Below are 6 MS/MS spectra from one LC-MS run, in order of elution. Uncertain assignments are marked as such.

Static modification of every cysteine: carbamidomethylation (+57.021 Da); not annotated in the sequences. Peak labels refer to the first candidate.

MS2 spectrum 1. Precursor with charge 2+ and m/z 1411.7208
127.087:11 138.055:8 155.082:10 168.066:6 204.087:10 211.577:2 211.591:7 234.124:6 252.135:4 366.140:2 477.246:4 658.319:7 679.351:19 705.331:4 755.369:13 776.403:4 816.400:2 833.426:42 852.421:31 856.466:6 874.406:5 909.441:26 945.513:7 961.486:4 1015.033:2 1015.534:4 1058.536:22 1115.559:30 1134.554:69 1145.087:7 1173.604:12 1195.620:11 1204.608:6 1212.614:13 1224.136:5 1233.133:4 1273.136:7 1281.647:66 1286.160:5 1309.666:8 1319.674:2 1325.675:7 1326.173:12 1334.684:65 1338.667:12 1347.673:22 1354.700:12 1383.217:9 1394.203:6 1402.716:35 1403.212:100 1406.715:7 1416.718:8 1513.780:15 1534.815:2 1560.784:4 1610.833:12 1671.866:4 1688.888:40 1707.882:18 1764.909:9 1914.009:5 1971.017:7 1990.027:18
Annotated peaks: 658.319: y6 | 755.369: y7 +P | 852.421: y8 +P | 909.441: y9 +G | 1134.554: y11 +PQ | 1319.674: y13 +GK | 1416.718: y14 +P | 1513.780: y15 +P | 1610.833: y16 +P | 1707.882: y17 +P | 1764.909: y18 +G | 1990.027: y20 +PQ | 1145.087: y23(2+) +GNK | 1173.604: y24(2+) +G | 1286.160: y26(2+) +PQ | 1334.684: y27(2+) +P | 1383.217: y28(2+) +P | 155.082: b2 +GP | 252.135: b3 +P | 477.246: b5 +PQ | 705.331: b8 +GGN | 833.426: b9 +K | 1058.536: b11 +PQ | 1115.559: b12 +G | 1212.614: b13 +P | 1309.666: b14 +P | 1406.715: b15 +P | 1560.784: b17 +PG | 1688.888: b18 +K | 1914.009: b20 +PQ | 1971.017: b21 +G | 1195.620: b25(2+) | 1224.136: b26(2+) +G | 1281.647: b27(2+) +D | 1338.667: b28(2+) +N | 1325.675: y27-H2O(2+) | 1326.173: y27-NH3(2+) | 234.124: b3-H2O | 816.400: b9-NH3 | 1671.866: b18-NH3 | 1273.136: b27-NH3(2+) | 127.087: a2 | 1402.716: precursor-H2O(2+) | 1403.212: precursor-NH3(2+)
Leading candidate: GPPPQGGNKPQGPPPPGKPQGPPPQGDNK - 99%
Elemental formula: C124H192N38O38
Precursor error: +0.4 ppm
Matched intensity: 85%
From protein: Basic salivary proline-rich protein 2 (PRB2, P02812)

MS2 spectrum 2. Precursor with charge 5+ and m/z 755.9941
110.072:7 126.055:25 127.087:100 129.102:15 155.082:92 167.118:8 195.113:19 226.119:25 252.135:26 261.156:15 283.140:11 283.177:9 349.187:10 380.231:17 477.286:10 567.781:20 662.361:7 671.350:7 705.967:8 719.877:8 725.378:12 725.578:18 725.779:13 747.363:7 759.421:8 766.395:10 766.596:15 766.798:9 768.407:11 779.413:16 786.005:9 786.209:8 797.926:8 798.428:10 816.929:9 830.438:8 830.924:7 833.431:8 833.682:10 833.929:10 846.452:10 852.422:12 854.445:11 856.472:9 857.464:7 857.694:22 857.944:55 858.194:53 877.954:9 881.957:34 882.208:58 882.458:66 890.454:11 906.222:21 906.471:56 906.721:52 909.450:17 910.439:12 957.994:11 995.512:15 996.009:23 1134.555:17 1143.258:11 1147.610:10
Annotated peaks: 261.156: y2 +NK | 852.422: y8 | 909.450: y9 +G | 1134.555: y11 +PQ | 567.781: y11(2+) | 854.445: y17(2+) | 995.512: y20(2+) +PQG | 890.454: y27(3+) | 1143.258: y35(3+) | 155.082: b2 +GP | 252.135: b3 +P | 349.187: b4 +P | 671.350: b21(3+) | 129.102: y1-H2O | 127.087: a2 | 283.140: int. PQG | 283.177: int. PGK | 380.231: int. PPGK | 477.286: int. PPPGK | 996.009: y20(2+) isotope
Leading candidate: GPPPPPGKPQGPPPQGGN(deam)KPQGPPPPGKPQGPPPQGDNK - 30%; alternatively GPPPPPGKPQGPPPQ(deam)GGNKPQGPPPPGKPQGPPPQGDNK - 20%; alternatively GPPPPPGKPQ(deam)GPPPQGGNKPQGPPPPGKPQGPPPQGDNK - 20%; alternatively GPPPPPGKPQGPPPQGGNKPQGPPPPGKPQGPPPQGDNK isolated at M+1 - 10%

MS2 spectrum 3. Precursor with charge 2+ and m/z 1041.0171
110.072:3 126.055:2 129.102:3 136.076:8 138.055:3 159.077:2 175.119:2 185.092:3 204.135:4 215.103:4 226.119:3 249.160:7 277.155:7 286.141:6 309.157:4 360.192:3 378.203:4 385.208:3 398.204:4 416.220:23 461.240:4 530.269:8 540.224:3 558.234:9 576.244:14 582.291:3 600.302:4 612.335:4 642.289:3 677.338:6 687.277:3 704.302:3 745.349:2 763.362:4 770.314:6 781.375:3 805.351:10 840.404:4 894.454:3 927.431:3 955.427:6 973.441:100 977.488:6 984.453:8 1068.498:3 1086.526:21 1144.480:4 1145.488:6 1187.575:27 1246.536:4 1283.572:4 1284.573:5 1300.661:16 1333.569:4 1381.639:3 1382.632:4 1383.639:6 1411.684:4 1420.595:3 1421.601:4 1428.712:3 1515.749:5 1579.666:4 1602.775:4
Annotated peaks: 204.135: y2 +GK | 576.244: y5 +CPD | 704.302: y6 +Q | 805.351: y7 +T | 973.441: y9 +PA | 1086.526: y10 +L | 1187.575: y11 +T | 1300.661: y12 +L | 1428.712: y13 +Q | 1515.749: y14 +S | 1602.775: y15 +S | 277.155: b2 +LY | 378.203: b3 +T | 781.375: b7 | 894.454: b8 +L | 129.102: y1-H2O | 398.204: y4-H2O | 558.234: y5-H2O | 687.277: y6-NH3 | 955.427: y9-H2O | 1411.684: y13-NH3 | 360.192: b3-H2O | 461.240: b4-H2O | 763.362: b7-H2O | 977.488: b9-H2O | 249.160: a2 | 136.076: imm Y
Leading candidate: LYTTSSQLTLPATQCPDGK - 99%
Elemental formula: C89H145N23O32S
Precursor error: +2.4 ppm
Matched intensity: 63%

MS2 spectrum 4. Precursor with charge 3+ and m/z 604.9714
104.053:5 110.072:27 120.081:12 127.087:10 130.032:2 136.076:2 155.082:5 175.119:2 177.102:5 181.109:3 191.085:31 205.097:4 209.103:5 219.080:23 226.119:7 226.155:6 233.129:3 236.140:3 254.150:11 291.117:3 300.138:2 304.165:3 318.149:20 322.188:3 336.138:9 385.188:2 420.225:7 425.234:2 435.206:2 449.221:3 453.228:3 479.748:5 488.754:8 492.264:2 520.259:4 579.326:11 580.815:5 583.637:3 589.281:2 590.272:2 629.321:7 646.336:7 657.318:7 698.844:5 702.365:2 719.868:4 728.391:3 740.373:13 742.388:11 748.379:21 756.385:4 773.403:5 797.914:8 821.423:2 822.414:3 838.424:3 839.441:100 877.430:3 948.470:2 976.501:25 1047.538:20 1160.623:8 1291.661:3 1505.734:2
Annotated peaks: 579.326: y5 | 742.388: y6 +Y | 839.441: y7 +P | 420.225: y7(2+) | 976.501: y8 +H | 488.754: y8(2+) | 1047.538: y9 +A | 1160.623: y10 +L | 580.815: y10(2+) | 1291.661: y11 +M | 646.336: y11(2+) | 719.868: y12(2+) +F | 748.379: y13(2+) +G | 797.914: y14(2+) +V | 219.080: b2 +M(ox)A | 318.149: b3 +V | 822.414: y7-NH3 | 479.748: y8-H2O(2+) | 155.082: b2-CH4SO | 254.150: b3-CH4SO | 300.138: b3-H2O | 589.281: b6-CH4SO | 702.365: b7-CH4SO | 773.403: b8-CH4SO | 191.085: a2 | 583.637: precursor-CH4SO(3+) | 177.102: int. GF-CO | 181.109: int. AH-CO | 205.097: int. GF | 209.103: int. AH | 304.165: int. VGF | 322.188: int. LAH | 336.138: int. GFM | 435.206: int. VGFM | 449.221: int. GFML | 453.228: int. MLAH | 104.053: imm M | 110.072: imm H | 120.081: imm F | 136.076: imm Y
Leading candidate: M(ox)AVGFMLAHPYGFTRV - 99%
Elemental formula: C84H125N21O20S2
Precursor error: +4.0 ppm
Matched intensity: 81%

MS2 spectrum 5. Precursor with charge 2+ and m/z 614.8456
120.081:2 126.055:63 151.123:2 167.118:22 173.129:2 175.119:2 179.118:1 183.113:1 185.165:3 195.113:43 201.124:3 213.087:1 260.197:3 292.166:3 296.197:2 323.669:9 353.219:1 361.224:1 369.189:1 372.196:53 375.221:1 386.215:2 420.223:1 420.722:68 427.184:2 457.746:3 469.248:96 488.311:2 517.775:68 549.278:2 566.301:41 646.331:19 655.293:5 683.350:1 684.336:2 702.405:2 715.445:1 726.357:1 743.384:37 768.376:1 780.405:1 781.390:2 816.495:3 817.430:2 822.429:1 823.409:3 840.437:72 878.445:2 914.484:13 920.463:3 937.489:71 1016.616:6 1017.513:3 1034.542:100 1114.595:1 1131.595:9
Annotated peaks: 260.197: y2 +LK | 375.221: y3 +D | 488.311: y4 +L | 702.405: y6 +VD | 817.430: y7 +D | 914.484: y8 +P | 457.746: y8(2+) | 1114.595: y10 +SI | 201.124: b2 +IS | 183.113: b2-H2O | 296.197: b3-H2O | 173.129: a2
Leading candidate: ISIPDVDLDLK isolated at M+1 - 90%
Elemental formula: C55H94N12O19
Matched intensity: 4%

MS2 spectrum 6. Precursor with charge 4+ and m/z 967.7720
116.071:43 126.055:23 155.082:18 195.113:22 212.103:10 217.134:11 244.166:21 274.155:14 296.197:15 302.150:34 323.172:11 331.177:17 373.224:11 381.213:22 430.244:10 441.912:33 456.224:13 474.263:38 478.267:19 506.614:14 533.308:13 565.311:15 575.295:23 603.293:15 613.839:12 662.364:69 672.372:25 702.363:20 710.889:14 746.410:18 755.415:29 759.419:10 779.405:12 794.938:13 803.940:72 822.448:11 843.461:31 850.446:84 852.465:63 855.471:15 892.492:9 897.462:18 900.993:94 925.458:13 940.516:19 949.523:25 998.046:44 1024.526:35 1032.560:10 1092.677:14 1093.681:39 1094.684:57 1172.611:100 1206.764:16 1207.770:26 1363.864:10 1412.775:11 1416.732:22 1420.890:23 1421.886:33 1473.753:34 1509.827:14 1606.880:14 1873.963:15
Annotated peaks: 116.071: y1 +P | 381.213: y4 +PPA | 478.267: y5 +P | 672.372: y7 +PP | 1412.775: y14 | 1509.827: y15 +P | 755.415: y15(2+) | 1606.880: y16 +P | 803.940: y16(2+) | 852.465: y17(2+) +P | 900.993: y18(2+) +P | 949.523: y19(2+) +P | 998.046: y20(2+) +P | 155.082: b2 +GP | 779.405: b8 | 850.446: b9 +A | 1172.611: b12 +PPQ | 1416.732: b14 +PF | 1473.753: b15 +G | 1873.963: b19 | 822.448: a9 | 195.113: int. PP | 212.103: int. GPG | 302.150: int. PFG | 323.172: int. PPQ | 456.224: int. PFGPG | 533.308: int. PPGPLA | 603.293: int. PFGPGF
Leading candidate: GPYPPGPLAPPQPFGPGFVPPPPPPPYGPGRIPPPPPAP - 90%
Elemental formula: C192H271N43O43
Precursor error: +6.4 ppm
Matched intensity: 54%
From protein: Submaxillary gland androgen-regulated protein 3B (SMR3B, P02814)

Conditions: Sampled organism(s): Homo sapiens. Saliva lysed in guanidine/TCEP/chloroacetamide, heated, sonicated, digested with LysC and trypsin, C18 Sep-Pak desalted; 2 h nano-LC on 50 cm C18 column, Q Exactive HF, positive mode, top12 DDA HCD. Conditions of this sample: material: stimulated saliva; extract: LysC and trypsin digest; method: nano-LC C18 reversed phase, Q Exactive HF, top12 DDA HCD. MS2 fragmentation method: HCD.